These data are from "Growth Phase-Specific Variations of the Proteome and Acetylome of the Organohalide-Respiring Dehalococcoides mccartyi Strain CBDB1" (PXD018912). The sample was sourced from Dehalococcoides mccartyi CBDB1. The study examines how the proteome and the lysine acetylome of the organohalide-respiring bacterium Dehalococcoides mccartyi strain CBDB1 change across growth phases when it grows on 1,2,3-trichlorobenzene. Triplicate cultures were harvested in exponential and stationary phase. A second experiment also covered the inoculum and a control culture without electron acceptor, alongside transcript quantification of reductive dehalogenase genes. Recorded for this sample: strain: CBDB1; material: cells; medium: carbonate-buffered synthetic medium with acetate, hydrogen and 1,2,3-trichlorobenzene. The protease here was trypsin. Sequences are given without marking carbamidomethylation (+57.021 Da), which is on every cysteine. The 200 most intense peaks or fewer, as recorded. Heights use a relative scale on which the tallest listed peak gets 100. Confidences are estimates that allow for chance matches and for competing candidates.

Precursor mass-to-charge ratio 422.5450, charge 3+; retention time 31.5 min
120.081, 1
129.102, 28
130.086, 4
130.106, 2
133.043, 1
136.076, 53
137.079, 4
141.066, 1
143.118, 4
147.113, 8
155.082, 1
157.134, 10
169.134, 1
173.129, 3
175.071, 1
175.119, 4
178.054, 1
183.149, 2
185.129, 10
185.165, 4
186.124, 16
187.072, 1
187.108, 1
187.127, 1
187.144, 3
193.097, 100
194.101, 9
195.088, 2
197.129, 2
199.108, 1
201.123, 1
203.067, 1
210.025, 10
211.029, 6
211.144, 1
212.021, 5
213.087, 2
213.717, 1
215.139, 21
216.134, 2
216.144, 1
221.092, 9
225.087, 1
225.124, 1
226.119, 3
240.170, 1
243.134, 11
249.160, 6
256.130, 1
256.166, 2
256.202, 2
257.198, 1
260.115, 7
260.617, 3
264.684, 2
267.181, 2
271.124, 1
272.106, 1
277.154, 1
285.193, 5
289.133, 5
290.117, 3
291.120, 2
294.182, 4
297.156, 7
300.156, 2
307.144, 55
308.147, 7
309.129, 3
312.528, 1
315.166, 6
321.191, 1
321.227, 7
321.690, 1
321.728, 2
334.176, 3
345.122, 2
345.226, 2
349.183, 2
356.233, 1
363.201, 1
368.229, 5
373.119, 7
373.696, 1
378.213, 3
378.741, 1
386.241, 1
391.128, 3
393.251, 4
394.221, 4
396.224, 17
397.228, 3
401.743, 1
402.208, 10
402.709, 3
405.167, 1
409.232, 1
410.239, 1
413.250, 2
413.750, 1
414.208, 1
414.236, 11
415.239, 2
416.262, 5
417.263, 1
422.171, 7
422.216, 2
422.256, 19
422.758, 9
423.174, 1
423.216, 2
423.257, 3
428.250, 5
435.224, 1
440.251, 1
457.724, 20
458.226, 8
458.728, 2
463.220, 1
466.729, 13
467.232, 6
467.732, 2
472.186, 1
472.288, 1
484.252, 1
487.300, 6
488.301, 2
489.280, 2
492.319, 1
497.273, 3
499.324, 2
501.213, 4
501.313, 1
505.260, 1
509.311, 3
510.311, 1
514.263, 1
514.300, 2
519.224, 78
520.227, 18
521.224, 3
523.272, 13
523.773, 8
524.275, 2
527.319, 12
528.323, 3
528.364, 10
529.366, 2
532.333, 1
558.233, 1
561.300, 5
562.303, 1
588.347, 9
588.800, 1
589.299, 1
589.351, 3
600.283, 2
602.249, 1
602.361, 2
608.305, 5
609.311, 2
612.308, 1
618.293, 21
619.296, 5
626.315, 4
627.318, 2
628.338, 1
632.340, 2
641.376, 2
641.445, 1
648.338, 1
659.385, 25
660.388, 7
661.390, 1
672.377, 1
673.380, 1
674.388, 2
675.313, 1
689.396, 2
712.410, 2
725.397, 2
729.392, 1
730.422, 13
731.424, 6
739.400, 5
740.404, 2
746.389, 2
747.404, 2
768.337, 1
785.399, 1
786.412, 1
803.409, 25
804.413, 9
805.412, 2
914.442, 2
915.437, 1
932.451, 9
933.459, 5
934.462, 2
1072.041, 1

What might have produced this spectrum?
1. GYIEGKVPDCK	high

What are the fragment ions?
* 129.102 = y1-H2O
* 130.086 = y1-NH3
* 130.106 = y1-H2O+i
* 133.043 = imm C(cam)
* 136.076 = imm Y
* 137.079 = imm Y+i
* 147.113 = y1
* 169.134 = VP-CO internal
* 186.124 = GK internal
* 187.072 = EG internal
* 187.127 = GK internal+i
* 193.097 = a2
* 194.101 = a2+i
* 197.129 = VP internal
* 213.087 = PD internal
* 215.139 = IE-CO internal
* 216.144 = IE-CO internal+i
* 221.092 = b2
* 225.124 = IE-H2O internal
* 243.134 = IE internal
* 249.160 = YI-CO internal
* 260.115 = y4²⁺
* 260.617 = y4²⁺+i
* 277.154 = YI internal
* 285.193 = GKV internal
* 289.133 = y2-H2O
* 290.117 = y2-NH3
* 297.156 = EGK-H2O internal
* 300.156 = IEG internal
* 307.144 = y2
* 308.147 = y2+i
* 315.166 = EGK internal
* 334.176 = b3
* 349.183 = y9³⁺
* 373.119 = PDC internal
* 373.696 = y6²⁺
* 402.208 = y7²⁺
* 402.709 = y7²⁺+i
* 414.236 = EGKV internal
* 415.239 = EGKV internal+i
* 435.224 = a4
* 440.251 = KVPD internal
* 457.724 = y8-H2O²⁺
* 458.226 = y8-H2O²⁺+i
* 458.728 = y8-H2O²⁺+2i
* 463.220 = b4
* 466.729 = y8²⁺
* 467.232 = y8²⁺+i
* 467.732 = y8²⁺+2i
* 472.186 = VPDC internal
* 501.213 = y4-H2O
* 514.263 = y9-H2O²⁺
* 519.224 = y4
* 520.227 = y4+i
* 523.272 = y9²⁺
* 523.773 = y9²⁺+i
* 524.275 = y9²⁺+2i
* 600.283 = y5-H2O
* 618.293 = y5
* 619.296 = y5+i
* 648.338 = b6
* 729.392 = b7-H2O
* 746.389 = y6
* 747.404 = b7
* 785.399 = y7-H2O
* 803.409 = y7
* 804.413 = y7+i
* 805.412 = y7+2i
* 914.442 = y8-H2O
* 932.451 = y8
* 933.459 = y8+i
* 934.462 = y8+2i
Probable second peptide in the scan: IAATAALGR/2 at m/z 422.26, with y1 175.119, b2 185.129, b3 256.166, y3 345.226, y4 416.262, b5 428.250, y5 487.300, y6 588.347, y7 659.385, y8 730.422